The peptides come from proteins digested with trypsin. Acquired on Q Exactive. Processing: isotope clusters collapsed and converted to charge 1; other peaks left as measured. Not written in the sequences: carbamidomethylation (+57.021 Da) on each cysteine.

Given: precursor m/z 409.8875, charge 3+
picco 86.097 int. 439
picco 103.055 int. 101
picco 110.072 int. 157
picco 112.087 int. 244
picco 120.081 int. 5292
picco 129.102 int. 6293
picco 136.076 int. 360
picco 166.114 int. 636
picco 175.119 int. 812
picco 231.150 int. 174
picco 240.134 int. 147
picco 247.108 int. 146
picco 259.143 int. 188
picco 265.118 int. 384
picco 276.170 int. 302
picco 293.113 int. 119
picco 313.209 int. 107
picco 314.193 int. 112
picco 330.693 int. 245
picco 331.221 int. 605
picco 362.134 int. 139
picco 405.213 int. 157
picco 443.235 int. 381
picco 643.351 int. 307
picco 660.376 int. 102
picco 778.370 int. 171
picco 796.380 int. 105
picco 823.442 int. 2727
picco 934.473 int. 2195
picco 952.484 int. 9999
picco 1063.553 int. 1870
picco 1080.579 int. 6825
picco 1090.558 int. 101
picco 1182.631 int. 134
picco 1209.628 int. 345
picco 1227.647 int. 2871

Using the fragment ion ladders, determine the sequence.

From precursor m/z 409.8875 and charge 3+, the neutral mass comes to 1226.641 Da.

y-ion series, C-terminus onward, starting at 19.018 (water plus a proton):
y1 175.119: +156.101 = R
y2 331.221: +156.102 = R
y 660.376: +329.155 = unidentified residues
y 823.442: +163.066 = Y
y 952.484: +129.042 = E
y 1080.579: +128.095 = K
From the last y ion to the whole peptide (MH+): 147.07 = F

b ladder as read from the N-terminus, with a proton (1.007) as the base:
b2 276.170: +275.163 = a gap (could be F + K, in either order)
b3 405.213: +129.043 = E

Combined: FKEY[329.155]RR. These steps give only the mass of each gap.

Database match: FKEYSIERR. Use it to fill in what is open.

Gap 329.155 -> SIE (329.159)
Total: 1226.641 Da calculated, 1226.641 Da from the precursor.

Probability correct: 99%
What each peak is:
  86.097 Imm-L/I
  112.087 Imm-R-NH3
  120.081 Imm-F
  136.076 Imm-Y
  166.114 y2++
  175.119 y1+
  259.143 b2-NH3+
  265.118 int. EY-CO
  276.170 b2+
  293.113 int. EY
  313.209 y2-H2O+
  314.193 y2-NH3+
  330.693 y5++
  331.221 y2+
  405.213 b3+
  443.235 y3-NH3+
  643.351 y5-NH3+
  660.376 y5+
  823.442 y6+
  934.473 y7-H2O+
  952.484 y7+
  1063.553 y8-NH3+
  1080.579 y8+
  1227.647 prec+